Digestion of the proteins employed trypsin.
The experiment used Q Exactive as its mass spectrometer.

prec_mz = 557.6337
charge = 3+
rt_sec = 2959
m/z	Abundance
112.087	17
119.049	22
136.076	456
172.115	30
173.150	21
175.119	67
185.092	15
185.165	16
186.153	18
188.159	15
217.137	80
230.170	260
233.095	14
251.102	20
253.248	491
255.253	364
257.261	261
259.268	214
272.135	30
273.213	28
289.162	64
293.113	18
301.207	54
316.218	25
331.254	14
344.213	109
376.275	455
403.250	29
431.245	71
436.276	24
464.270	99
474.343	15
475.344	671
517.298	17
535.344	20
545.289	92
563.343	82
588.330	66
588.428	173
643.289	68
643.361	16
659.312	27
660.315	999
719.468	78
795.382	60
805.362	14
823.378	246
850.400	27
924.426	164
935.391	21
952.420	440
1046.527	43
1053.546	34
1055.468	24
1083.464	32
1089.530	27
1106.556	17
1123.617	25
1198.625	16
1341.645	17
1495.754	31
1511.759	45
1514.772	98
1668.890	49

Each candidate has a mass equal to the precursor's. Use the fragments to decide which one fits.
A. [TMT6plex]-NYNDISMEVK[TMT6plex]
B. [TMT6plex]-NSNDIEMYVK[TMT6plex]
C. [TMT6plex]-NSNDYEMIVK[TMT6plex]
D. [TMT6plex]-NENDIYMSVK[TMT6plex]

Pick C, [TMT6plex]-NSNDYEMIVK[TMT6plex].

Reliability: 99%
Fragment annotation:
| m/z | ion |
|---|---|
| 376.275 | y_1 +K[TMT6plex] |
| 475.344 | y_2 +V |
| 588.428 | y_3 +I |
| 719.468 | y_4 +M |
| 344.213 | b_1 +[TMT6plex]-N |
| 431.245 | b_2 +S |
| 545.289 | b_3 +N |
| 660.315 | b_4 +D |
| 823.378 | b_5 +Y |
| 952.420 | b_6 +E |
| 1083.464 | b_7 +M |
| 643.289 | b_4-NH3 |
| 805.362 | b_5-H2O |
| 935.391 | b_6-NH3 |
| 316.218 | a_1 |
| 403.250 | a_2 |
| 517.298 | a_3 |
| 795.382 | a_5 |
| 924.426 | a_6 |
| 1055.468 | a_7 |
| 293.113 | int. YE |
| 136.076 | imm(Y) |
| 230.170 | cleaved tag |